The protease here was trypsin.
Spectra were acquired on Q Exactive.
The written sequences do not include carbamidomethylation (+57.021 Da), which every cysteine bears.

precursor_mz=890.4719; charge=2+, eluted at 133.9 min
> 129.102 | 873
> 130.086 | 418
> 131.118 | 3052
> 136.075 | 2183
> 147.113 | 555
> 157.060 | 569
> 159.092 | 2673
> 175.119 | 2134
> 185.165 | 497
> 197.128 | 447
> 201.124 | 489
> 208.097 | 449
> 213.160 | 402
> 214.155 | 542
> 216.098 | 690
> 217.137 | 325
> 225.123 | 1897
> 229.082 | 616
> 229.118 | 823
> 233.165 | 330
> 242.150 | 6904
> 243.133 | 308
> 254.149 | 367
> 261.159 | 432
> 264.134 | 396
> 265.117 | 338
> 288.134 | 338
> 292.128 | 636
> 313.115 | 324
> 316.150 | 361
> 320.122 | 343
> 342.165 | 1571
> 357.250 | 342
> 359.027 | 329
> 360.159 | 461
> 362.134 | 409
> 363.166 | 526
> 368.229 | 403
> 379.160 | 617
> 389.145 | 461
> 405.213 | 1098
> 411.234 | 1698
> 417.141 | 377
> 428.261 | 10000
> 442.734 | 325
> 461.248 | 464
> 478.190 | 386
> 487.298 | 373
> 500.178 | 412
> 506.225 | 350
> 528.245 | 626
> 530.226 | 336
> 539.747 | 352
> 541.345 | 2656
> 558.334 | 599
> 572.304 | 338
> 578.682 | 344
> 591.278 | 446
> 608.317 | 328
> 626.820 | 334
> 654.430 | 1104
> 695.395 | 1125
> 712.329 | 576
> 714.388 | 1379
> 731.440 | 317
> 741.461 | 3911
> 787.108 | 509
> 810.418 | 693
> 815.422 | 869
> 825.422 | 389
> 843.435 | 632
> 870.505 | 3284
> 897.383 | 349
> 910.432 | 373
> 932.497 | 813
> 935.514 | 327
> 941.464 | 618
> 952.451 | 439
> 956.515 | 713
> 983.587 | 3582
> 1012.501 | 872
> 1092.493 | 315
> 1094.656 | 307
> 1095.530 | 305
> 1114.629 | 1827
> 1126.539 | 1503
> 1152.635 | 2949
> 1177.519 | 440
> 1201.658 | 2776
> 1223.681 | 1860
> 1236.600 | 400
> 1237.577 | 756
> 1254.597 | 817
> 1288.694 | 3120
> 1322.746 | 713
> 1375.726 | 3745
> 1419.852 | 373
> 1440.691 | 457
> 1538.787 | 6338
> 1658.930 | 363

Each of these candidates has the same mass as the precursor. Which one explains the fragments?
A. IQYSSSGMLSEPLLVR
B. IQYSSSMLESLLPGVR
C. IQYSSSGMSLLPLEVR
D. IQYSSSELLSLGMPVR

B fits best.

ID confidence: 0.99
Peaks accounted for: Imm-Y (136.075) | y1 (175.119) | internal-SL (201.124) | a2 (214.155) | b2-NH3 (225.123) | b2 (242.150) | internal-LE (243.133) | internal-PGV (254.149) | internal-QY-CO (264.134) | internal-QY (292.128) | internal-QYS (379.160) | b3 (405.213) | y4-NH3 (411.234) | y4 (428.261) | y5 (541.345) | y6 (654.430) | y7 (741.461) | y8 (870.505) | b8 (910.432) | y9 (983.587) | y10 (1114.629) | y11 (1201.658) | y12 (1288.694) | y13 (1375.726) | y14 (1538.787)